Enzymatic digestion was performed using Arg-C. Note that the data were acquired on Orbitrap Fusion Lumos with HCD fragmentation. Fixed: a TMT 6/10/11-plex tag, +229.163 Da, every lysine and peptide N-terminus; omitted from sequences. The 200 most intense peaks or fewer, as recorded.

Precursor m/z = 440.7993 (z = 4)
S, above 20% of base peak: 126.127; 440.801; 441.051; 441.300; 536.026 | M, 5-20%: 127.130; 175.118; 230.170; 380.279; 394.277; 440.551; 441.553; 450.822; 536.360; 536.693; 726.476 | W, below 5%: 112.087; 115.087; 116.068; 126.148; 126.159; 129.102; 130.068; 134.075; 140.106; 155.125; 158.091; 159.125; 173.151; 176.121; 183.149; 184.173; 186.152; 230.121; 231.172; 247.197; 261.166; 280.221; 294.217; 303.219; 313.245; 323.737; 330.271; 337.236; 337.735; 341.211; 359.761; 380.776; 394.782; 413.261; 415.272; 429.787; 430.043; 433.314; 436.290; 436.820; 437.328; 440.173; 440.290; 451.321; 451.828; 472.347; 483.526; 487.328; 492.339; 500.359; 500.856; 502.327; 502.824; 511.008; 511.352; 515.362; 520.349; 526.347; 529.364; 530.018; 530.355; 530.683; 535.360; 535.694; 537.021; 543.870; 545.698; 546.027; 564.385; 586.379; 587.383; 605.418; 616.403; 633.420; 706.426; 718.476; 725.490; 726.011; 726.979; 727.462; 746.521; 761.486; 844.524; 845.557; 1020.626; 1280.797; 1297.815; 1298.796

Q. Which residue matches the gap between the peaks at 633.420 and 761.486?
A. Observed 128.066, residue mass 128.059, matched to glutamine (Q).

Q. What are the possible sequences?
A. KSLLVQTKR (99%)

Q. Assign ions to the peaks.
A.
175.118  y1
633.420  y3
761.486  y4
487.328  y6^2
543.870  y7^2
587.383  y8^2
294.217  b1^2
337.735  b2^2
394.277  b3^2
450.822  b4^2
500.359  b5^2
564.385  b6^2
529.364  b8^3
158.091  y1-NH3
515.362  y2-NH3
616.403  y3-NH3
535.360  y7-NH3^2
436.290  p-H2O^4
440.801  p^4
112.087  imm R-NH3
230.170  whole tag
126.127  tag reporter
127.130  tag reporter
176.121  y1 isotope
231.172  whole tag isotope
394.782  b3^2 isotope
441.051  p^4 isotope
441.300  p^4 2nd isotope
441.553  p^4 3rd isotope
451.321  b4^2 isotope
500.856  b5^2 isotope

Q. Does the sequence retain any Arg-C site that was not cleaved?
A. Missed cleavages: none.

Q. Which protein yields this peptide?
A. Large ribosomal subunit protein uL3 (RPL3, P39023, Homo sapiens), residues 349 to 357; number of other genes with the same peptide: 1.

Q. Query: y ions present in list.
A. y1, y3, y4, y6, y7 and y8.